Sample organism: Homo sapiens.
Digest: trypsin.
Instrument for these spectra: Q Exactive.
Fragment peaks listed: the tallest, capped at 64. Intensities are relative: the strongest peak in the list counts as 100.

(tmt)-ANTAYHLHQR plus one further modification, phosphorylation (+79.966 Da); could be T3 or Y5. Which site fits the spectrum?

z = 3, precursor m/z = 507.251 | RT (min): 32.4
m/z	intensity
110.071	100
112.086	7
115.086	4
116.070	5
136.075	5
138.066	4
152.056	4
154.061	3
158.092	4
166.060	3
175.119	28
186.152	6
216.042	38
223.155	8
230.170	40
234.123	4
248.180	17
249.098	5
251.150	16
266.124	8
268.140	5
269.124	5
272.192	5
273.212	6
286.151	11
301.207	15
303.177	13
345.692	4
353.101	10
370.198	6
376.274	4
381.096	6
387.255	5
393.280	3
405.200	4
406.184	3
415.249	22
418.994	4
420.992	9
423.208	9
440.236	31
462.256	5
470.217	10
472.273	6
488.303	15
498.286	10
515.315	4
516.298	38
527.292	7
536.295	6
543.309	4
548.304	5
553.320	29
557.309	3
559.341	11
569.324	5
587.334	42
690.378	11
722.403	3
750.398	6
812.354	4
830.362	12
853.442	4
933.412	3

It sits on Y5: (tmt)-ANTAY(ph)HLHQR. When tested against b3 at 516.298, b4 at 587.334 and y6 at 933.412, the placement at Y5 holds and the placement at T3 does not.

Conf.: very strong, 99%
Ions assigned:
- imm H, 110.071
- b4, 587.334
- intact tag, 230.170
- b3, 516.298
- imm Y(ph), 216.042
- y3, 440.236
- y4, 553.320
- y1, 175.119
- b2, 415.249
- int HL, 251.150
- b1, 301.207
- a3, 488.303
- y2, 303.177
- b5, 830.362
- a4, 559.341
- y2-NH3, 286.151
- y5, 690.378
- b3-H2O, 498.286
- int Y(ph)H-CO, 353.101
- y3-NH3, 423.208
- int HQ, 266.124
- int HL-CO, 223.155
- imm R-NH3, 112.086
- y4-NH3, 536.295
- int Y(ph)H, 381.096
- a1, 273.212
- b4-H2O, 569.324
- a2, 387.255
- imm Y, 136.075
- y1-NH3, 158.092
- y5(2+), 345.692
- b5-H2O, 812.354
- y6, 933.412